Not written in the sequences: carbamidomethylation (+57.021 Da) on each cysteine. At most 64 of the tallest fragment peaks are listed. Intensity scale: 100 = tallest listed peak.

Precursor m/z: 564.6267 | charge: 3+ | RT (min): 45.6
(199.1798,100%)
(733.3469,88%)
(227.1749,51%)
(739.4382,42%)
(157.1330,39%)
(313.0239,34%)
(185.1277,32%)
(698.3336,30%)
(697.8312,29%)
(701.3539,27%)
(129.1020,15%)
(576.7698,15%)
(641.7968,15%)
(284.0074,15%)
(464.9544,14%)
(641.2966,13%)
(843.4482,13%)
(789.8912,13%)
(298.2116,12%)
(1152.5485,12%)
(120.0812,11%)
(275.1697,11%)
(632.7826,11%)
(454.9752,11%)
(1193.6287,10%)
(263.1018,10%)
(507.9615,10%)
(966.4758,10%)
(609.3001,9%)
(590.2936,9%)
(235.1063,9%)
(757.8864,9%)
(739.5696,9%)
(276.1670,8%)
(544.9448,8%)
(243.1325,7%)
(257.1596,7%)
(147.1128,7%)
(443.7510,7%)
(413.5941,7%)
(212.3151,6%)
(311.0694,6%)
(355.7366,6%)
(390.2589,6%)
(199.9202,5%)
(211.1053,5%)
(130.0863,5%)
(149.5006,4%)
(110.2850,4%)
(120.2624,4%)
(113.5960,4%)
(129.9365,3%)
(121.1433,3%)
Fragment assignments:
147.1128 → y1+ +K
275.1697 → y2+ +Q
590.2936 → y4+ +WE
966.4758 → y7+ +M[Oxidation]TK
1152.5485 → y9+ +AD
576.7698 → y9++
641.2966 → y10++ +E
697.8312 → y11++ +L
733.3469 → y12++ +A
789.8912 → y13++ +L
227.1749 → b2+ +IL
298.2116 → b3+ +A
129.1020 → y1-H2O+
130.0863 → y1-NH3+
257.1596 → y2-H2O+
701.3539 → y5-NH3+
632.7826 → y10-NH3++
199.1798 → a2+
157.1330 → internal-LA-CO
185.1277 → internal-LA
243.1325 → internal-LE
641.7968 → y10++ isotope
698.3336 → y11++ isotope
Peptide call: ILALEADM[Oxidation]TKWEQK
Conf.: 0.99
Runners-up: none
Modifications: oxidation on M8
Theoretical neutral mass: 1690.8600 Da
Precursor error: -1.0 ppm
Intensity explained: 66%
Bonds covered: 9 of 13
Precursor neutral mass: 1690.858 Da
Residues the ladder does not order: A6-D7, M8-K10, W11-E12

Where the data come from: Source species: Homo sapiens. Enzymatic digestion was performed using trypsin. Fragmentation mode: HCD.